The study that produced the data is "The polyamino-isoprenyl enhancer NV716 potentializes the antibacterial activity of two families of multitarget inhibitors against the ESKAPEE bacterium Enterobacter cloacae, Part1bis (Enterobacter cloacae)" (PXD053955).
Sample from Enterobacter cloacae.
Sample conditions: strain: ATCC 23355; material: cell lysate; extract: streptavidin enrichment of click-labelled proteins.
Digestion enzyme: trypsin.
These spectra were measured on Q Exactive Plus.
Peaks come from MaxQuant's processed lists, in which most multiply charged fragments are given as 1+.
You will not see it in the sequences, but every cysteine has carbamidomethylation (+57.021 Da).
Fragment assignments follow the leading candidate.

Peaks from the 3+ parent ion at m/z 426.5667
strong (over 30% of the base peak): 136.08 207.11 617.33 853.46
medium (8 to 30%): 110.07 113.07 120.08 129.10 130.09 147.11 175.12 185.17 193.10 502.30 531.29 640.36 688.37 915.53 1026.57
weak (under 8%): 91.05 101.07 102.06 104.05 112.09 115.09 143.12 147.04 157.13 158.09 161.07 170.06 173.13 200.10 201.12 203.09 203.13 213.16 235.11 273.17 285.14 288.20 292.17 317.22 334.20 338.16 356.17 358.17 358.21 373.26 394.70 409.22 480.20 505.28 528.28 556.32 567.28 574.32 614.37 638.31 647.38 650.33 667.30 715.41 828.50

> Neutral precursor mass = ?
Applying (m/z − 1.00728) × 3 yields 1276.678 Da.

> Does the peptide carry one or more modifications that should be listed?
None.

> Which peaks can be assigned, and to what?
Imm-Q at 101.07; Imm-R-NH3 at 112.09; y1-H2O at 129.10; y1-NH3 at 130.09; Imm-Y at 136.08; y1 at 147.11; a2 at 207.11; b2 at 235.11; y6 2+ at 358.21; y5 at 614.37; y6 at 715.41; y7 at 828.50; y8 at 915.53; y9-NH3 at 1026.57

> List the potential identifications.
YAQSLTDRPVK
Confidence: secure

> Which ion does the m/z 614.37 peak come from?
That's y5 at m/z 614.37, in other words the last 5 residues (DRPVK), charge 1+.

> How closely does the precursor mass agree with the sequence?
Calculated m/z: 426.5665; error: +0.6 ppm.